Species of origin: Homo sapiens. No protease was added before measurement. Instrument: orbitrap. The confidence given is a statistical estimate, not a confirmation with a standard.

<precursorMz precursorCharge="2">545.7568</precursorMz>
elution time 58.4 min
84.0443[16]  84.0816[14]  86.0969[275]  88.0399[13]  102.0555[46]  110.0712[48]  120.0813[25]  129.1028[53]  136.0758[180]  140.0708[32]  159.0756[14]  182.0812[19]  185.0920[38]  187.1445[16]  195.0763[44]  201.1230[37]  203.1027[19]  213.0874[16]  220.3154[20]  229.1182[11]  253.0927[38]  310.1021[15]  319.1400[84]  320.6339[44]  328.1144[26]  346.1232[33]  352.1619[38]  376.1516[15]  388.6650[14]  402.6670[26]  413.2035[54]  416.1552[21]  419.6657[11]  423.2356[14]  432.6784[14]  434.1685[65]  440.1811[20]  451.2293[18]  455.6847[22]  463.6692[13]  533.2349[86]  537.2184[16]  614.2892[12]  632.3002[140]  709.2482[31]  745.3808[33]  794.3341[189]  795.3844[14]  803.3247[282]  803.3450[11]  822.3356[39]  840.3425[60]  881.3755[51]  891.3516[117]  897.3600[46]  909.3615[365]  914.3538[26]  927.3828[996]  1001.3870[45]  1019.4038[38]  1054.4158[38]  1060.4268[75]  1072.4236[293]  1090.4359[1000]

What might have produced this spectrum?
ETDIVVDHY, 99%

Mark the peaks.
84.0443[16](immonium E-H2O)  84.0816[14](n/a)  86.0969[275](immonium L/I)  88.0399[13](immonium D)  102.0555[46](a1)  110.0712[48](immonium H)  120.0813[25](n/a)  129.1028[53](n/a)  136.0758[180](immonium Y)  140.0708[32](n/a)  159.0756[14](n/a)  182.0812[19](y1)  185.0920[38](n/a)  187.1445[16](n/a)  195.0763[44](n/a)  201.1230[37](n/a)  203.1027[19](a2)  213.0874[16](b2-H2O)  220.3154[20](n/a)  229.1182[11](n/a)  253.0927[38](n/a)  310.1021[15](n/a)  319.1400[84](y2)  320.6339[44](n/a)  328.1144[26](b3-H2O)  346.1232[33](b3)  352.1619[38](n/a)  376.1516[15](n/a)  388.6650[14](n/a)  402.6670[26](n/a)  413.2035[54](n/a)  416.1552[21](y3-H2O)  419.6657[11](n/a)  423.2356[14](n/a)  432.6784[14](n/a)  434.1685[65](y3)  440.1811[20](n/a)  451.2293[18](n/a)  455.6847[22](n/a)  463.6692[13](n/a)  533.2349[86](y4)  537.2184[16](n/a)  614.2892[12](y5-H2O)  632.3002[140](y5)  709.2482[31](n/a)  745.3808[33](y6)  794.3341[189](n/a)  795.3844[14](n/a)  803.3247[282](n/a)  803.3450[11](n/a)  822.3356[39](n/a)  840.3425[60](n/a)  881.3755[51](n/a)  891.3516[117](n/a)  897.3600[46](n/a)  909.3615[365](n/a)  914.3538[26](n/a)  927.3828[996](n/a)  1001.3870[45](n/a)  1019.4038[38](n/a)  1054.4158[38](n/a)  1060.4268[75](n/a)  1072.4236[293](n/a)  1090.4359[1000](n/a)

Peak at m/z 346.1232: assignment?
Peak m/z 346.1232 -> b3: the first 3 residues (ETD), charge 1+.